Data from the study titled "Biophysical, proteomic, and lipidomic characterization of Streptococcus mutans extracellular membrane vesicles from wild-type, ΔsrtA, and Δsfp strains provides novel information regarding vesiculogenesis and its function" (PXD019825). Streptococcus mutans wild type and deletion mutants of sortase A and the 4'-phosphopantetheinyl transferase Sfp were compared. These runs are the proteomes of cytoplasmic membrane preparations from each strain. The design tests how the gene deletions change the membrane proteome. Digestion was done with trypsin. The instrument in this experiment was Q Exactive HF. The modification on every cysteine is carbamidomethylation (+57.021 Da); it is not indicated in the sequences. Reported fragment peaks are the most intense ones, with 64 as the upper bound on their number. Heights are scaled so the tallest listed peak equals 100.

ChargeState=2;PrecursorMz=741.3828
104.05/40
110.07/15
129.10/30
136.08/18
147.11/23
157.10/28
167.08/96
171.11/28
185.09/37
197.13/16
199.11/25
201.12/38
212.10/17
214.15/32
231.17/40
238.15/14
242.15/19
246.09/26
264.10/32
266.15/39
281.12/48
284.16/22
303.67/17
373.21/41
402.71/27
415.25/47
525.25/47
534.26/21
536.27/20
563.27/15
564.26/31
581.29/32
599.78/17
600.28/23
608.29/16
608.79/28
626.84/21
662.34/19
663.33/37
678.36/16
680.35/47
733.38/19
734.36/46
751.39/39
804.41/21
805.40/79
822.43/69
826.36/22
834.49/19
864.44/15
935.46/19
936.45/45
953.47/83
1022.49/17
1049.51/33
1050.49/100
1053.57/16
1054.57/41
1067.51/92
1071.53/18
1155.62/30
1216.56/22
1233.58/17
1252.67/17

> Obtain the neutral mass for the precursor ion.
1480.751 Da, the result of (m/z minus 1.00728) times 2.

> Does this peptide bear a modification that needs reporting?
No reportable modification.

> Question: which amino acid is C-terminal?
Leucine or isoleucine, symbol L/I.

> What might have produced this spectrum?
QLAMHVAAMNPSVL, 99%

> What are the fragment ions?
104.05 -> immonium M, 110.07 -> immonium H, 157.10 -> int PS-CO, 167.08 -> int PS-H2O, 171.11 -> int VA, 185.09 -> int PS, 212.10 -> int NP, 214.15 -> a2, 231.17 -> y2, 242.15 -> b2, 246.09 -> int MN, 266.15 -> int PSV-H2O, 284.16 -> int PSV, 402.71 -> b8-H2O(2+), 415.25 -> y4, 525.25 -> b10-H2O(2+), 534.26 -> b10(2+), 563.27 -> b5-H2O, 564.26 -> b5-NH3, 581.29 -> b5, 662.34 -> b6-H2O, 663.33 -> b6-NH3, 680.35 -> b6, 733.38 -> b7-H2O, 734.36 -> b7-NH3, 751.39 -> b7, 804.41 -> b8-H2O, 805.40 -> b8-NH3, 822.43 -> b8, 935.46 -> b9-H2O, 936.45 -> b9-NH3, 953.47 -> b9, 1049.51 -> b10-H2O, 1050.49 -> b10-NH3, 1067.51 -> b10, 1233.58 -> b12-H2O